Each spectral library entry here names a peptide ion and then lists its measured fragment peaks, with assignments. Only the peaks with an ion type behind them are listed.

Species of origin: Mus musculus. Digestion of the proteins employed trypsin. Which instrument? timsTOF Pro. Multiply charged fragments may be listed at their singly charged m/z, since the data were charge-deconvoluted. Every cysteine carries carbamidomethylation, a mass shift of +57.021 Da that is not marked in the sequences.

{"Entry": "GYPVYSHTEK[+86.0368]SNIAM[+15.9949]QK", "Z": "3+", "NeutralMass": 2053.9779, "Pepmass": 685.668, "moz": [493.24,720.37,807.41,1021.53,1449.68,1475.72,1638.78,1737.85,1770.91,1816.90,1834.90], "int": [27,15,20,20,11,26,90,33,12,77,999], "ion": ["y(4)","y(6)","y(7)","y(8)","b(12)","y(12)","y(13)","y(14)","y(15)-CH4SO","y(15)-H2O","y(15)"]}
Confidence: 90%